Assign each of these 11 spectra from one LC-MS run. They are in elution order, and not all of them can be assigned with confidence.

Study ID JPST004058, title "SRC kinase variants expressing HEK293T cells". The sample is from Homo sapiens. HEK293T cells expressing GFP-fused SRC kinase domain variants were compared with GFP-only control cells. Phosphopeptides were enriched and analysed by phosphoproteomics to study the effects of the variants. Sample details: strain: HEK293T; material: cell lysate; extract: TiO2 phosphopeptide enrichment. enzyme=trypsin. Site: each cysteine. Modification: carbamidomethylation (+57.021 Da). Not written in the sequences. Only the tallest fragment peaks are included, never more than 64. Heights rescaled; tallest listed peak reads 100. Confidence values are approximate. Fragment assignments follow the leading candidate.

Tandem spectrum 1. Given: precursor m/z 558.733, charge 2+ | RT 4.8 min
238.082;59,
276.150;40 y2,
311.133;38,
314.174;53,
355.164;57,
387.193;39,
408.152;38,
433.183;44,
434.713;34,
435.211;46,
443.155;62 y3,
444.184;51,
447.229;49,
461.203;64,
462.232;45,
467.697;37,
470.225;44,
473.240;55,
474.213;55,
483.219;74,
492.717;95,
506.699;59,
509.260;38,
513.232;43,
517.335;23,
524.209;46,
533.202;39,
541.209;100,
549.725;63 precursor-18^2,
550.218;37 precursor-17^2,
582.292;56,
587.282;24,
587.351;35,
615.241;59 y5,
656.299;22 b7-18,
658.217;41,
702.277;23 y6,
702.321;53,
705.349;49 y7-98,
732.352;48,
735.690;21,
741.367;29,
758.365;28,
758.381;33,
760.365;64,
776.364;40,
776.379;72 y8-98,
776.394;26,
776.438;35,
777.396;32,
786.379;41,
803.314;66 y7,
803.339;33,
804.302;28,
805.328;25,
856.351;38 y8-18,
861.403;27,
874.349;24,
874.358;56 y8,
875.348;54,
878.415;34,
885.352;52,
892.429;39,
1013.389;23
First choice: NQATSATS(ph)EK
Chance of being right: 85%
Next best: NQATSAT(ph)SEK, 10%
The peaks do not settle the modification site.
Calculated monoisotopic mass: 1115.4496 Da; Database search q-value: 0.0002; Taxon: Homo sapiens; Stretches of unproven order: N1-Q2, A6-T7, E9-K10

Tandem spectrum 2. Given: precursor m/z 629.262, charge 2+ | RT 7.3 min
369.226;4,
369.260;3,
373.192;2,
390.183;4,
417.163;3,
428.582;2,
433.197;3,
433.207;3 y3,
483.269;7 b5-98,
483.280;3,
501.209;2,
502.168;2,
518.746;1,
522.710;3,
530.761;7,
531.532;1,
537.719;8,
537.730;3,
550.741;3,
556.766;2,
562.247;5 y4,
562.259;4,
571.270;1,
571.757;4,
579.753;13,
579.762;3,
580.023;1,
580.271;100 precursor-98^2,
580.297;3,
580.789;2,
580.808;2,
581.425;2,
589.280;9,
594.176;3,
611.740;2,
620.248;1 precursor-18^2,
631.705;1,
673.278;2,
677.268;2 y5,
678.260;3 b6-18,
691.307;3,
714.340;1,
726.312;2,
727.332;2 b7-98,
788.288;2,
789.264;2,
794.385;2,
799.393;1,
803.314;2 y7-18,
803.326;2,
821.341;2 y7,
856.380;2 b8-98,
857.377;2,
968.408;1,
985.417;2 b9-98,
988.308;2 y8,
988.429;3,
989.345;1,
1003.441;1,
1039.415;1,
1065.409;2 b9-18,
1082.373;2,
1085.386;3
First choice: LRS(ph)GSDEEER
Chance of being right: 60%
Next best: LRSGS(ph)DEEER, 40%
The peaks do not settle the modification site.
Taxon: Homo sapiens

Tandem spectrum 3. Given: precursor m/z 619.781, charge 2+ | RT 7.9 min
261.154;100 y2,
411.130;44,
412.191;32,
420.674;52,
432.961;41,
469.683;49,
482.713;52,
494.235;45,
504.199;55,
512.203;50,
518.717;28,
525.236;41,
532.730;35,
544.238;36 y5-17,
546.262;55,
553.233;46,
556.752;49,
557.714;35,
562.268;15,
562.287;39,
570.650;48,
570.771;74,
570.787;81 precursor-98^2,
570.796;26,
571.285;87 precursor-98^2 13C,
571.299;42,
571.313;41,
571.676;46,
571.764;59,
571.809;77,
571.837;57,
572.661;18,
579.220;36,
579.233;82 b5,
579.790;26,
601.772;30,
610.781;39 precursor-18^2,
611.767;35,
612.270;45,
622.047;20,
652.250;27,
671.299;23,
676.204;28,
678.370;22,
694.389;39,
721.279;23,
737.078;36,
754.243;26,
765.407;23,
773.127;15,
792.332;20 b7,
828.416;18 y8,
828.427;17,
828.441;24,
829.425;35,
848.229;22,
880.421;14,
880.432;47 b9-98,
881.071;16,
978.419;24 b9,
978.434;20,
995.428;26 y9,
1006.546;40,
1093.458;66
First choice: SRS(ph)PAVNGENK
Chance of being right: 90%
Next best: S(ph)RSPAVNGENK, 10%
The peaks do not settle the modification site.
Calculated monoisotopic mass: 1237.5452 Da; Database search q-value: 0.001; Taxon: Homo sapiens; Stretches of unproven order: S1-R2, P4-A5, V6-N7, G8-E9, N10-K11

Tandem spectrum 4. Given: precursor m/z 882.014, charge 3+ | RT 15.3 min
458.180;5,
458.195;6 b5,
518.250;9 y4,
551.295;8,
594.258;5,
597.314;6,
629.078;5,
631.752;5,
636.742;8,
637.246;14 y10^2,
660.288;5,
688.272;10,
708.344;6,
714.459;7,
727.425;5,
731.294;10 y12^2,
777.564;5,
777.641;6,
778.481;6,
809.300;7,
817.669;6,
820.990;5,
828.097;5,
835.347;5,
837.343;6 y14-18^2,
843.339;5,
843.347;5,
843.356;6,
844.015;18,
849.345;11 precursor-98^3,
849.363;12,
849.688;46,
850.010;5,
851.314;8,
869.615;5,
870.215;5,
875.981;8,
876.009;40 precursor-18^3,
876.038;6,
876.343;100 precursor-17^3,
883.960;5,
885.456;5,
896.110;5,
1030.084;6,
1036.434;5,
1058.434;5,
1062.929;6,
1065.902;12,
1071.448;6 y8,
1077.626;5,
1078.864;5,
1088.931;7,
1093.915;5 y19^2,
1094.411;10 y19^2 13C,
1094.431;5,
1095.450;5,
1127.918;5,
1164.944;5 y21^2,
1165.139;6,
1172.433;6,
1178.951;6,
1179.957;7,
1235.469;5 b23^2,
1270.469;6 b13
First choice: EGEAAGGDHETESTSDKET(ph)DIDDR
Chance of being right: 45%
Next best: EGEAAGGDHETESTS(ph)DKETDIDDR, 40%
The peaks do not settle the modification site.
Taxon: Homo sapiens

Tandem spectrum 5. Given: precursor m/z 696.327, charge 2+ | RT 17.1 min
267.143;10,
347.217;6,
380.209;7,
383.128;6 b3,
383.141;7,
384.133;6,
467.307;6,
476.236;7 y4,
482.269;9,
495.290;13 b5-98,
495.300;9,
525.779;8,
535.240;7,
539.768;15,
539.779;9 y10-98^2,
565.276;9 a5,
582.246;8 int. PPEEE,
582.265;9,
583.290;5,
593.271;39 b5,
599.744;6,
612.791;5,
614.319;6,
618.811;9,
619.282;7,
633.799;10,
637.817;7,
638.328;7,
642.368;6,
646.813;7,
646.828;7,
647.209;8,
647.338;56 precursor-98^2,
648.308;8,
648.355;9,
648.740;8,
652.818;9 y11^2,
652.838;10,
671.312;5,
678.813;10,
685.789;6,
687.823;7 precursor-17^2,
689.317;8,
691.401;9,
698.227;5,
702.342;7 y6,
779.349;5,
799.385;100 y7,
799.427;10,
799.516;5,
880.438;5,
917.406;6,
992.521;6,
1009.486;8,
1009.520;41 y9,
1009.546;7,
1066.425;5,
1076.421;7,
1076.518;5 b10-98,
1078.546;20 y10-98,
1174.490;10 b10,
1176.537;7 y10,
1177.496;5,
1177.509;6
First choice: SKS(ph)PLPPEEEAK
Chance of being right: 98%
Next best: -
Calculated monoisotopic mass: 1390.6381 Da; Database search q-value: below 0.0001; Taxon: Homo sapiens; Stretches of unproven order: P4-L5, P7-E8, A11-K12

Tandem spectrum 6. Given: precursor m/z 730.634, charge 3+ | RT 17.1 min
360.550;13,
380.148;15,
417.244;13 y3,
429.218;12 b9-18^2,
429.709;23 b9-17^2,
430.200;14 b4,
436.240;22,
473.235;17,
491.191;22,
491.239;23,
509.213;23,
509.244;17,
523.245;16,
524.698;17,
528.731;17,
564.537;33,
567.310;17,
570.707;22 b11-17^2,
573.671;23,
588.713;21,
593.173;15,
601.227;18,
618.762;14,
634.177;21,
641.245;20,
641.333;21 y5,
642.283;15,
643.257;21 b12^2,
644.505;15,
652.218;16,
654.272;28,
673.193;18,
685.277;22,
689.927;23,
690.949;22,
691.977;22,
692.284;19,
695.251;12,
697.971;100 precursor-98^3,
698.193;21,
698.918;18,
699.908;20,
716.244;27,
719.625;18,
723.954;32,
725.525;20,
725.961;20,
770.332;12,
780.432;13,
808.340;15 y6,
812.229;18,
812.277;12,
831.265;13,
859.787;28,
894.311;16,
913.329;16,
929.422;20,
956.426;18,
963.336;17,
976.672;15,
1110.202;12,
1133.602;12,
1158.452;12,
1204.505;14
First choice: SGRESVSTAS(ph)DQPS(ph)HSLER
Chance of being right: 15%
Next best: SGRES(ph)VSTASDQPS(ph)HSLER, 10%; SGRESVS(ph)TASDQPS(ph)HSLER, 10%; S(ph)GRESVSTASDQPS(ph)HSLER, 5%
The peaks do not settle the modification site.

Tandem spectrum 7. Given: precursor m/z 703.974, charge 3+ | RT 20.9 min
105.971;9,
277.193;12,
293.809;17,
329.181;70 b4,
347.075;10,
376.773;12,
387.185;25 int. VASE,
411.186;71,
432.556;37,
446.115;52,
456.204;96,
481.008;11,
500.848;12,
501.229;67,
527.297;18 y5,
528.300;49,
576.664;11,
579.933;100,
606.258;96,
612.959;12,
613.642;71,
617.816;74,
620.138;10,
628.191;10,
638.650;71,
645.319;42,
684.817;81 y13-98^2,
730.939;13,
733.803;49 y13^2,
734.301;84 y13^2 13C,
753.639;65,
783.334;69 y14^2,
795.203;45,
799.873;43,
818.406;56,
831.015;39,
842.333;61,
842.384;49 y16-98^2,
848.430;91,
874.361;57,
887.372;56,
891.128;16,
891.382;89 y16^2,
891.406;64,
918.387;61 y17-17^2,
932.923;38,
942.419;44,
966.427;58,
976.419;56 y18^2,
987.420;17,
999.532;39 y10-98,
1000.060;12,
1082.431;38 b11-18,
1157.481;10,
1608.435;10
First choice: ASVASEVS(ph)TTSS(ph)TSKPPTGR
Chance of being right: 15%
Next best: ASVASEVS(ph)TTSSTS(ph)KPPTGR, 10%; ASVASEVST(ph)TSS(ph)TSKPPTGR, 10%; ASVASEVS(ph)TTS(ph)STSKPPTGR, 10%
The peaks do not settle the modification site.

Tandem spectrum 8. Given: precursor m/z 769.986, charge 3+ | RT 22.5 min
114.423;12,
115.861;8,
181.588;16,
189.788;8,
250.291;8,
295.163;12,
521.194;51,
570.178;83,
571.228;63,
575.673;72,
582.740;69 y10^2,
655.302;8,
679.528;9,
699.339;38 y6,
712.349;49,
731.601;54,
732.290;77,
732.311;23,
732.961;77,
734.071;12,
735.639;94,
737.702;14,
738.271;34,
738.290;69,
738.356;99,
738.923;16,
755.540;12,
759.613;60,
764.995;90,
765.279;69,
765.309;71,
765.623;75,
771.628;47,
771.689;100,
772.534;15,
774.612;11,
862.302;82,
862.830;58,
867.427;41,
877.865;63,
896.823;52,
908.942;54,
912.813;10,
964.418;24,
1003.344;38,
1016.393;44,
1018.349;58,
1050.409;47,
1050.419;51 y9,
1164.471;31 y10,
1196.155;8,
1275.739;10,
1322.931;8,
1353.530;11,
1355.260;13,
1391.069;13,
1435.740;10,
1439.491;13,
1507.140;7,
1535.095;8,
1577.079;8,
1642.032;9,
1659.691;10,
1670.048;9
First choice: KTEMDKS(ph)PFNSPS(ph)PQDSPR
Chance of being right: 35%
Next best: KTEMDKS(ph)PFNS(ph)PSPQDSPR, 10%; KT(ph)EMDKSPFNSPS(ph)PQDSPR, 5%; KTEMDKSPFNS(ph)PS(ph)PQDSPR, 5%
The peaks do not settle the modification site.

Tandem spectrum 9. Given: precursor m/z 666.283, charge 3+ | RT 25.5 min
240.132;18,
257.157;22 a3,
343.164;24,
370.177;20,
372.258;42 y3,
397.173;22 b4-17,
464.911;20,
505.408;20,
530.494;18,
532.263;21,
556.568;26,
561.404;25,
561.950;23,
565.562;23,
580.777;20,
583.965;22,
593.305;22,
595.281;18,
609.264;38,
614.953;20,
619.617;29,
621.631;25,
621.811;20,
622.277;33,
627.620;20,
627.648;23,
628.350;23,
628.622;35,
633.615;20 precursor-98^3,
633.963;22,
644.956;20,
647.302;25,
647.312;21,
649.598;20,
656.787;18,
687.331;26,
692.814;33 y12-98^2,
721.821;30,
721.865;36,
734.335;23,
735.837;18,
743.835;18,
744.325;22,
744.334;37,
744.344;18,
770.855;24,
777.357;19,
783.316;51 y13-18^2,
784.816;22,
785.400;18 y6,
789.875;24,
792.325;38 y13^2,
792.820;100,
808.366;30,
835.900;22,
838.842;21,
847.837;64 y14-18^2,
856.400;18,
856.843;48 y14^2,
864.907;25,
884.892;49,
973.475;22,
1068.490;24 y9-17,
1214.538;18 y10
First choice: GNIETTS(ph)EDGQVFS(ph)PKK
Chance of being right: 65%
Next best: GNIETT(ph)SEDGQVFS(ph)PKK, 20%
The peaks do not settle the modification site.
Taxon: Homo sapiens

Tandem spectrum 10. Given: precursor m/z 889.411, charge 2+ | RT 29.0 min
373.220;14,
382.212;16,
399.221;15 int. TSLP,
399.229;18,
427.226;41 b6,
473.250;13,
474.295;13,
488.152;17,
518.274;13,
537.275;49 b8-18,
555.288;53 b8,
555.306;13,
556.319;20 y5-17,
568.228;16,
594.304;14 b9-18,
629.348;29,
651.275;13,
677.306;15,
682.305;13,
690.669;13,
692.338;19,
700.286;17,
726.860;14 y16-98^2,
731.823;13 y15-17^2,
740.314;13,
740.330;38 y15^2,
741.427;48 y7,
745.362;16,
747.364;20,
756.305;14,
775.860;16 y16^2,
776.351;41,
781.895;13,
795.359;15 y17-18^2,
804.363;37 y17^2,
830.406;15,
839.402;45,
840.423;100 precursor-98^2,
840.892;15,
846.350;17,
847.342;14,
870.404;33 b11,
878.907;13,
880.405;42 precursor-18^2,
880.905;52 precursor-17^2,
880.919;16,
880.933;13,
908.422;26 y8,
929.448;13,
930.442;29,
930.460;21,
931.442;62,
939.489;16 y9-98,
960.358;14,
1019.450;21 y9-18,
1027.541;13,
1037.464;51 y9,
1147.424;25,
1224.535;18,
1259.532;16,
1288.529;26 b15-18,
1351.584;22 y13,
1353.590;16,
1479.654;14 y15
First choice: GLGAGAGAGEES(ph)PATSLPR
Chance of being right: 90%
Next best: -
Calculated monoisotopic mass: 1776.8044 Da; Taxon: Homo sapiens; Stretches of unproven order: G1-L2, G5-A6, G7-A8, G9-E10, P13-R19

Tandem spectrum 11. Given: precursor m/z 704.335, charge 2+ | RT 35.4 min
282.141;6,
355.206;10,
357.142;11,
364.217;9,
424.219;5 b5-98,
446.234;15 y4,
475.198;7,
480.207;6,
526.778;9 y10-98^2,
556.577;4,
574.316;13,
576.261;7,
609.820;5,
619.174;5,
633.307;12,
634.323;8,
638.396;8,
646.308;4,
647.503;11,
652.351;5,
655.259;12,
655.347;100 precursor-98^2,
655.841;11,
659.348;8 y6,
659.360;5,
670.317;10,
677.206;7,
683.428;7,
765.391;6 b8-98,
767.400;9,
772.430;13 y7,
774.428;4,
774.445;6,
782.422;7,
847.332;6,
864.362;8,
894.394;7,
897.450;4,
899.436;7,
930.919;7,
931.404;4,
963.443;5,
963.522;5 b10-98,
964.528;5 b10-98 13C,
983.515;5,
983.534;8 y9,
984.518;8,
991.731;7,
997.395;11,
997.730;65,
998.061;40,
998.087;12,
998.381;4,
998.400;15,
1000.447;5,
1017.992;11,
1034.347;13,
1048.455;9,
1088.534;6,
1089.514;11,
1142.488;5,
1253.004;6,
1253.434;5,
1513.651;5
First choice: SGIS(ph)PNLNVVDGR
Chance of being right: 98%
Next best: -
Calculated monoisotopic mass: 1406.6555 Da; Taxon: Homo sapiens; Stretches of unproven order: S1-S4, P5-N6, N8-V9, V10-R13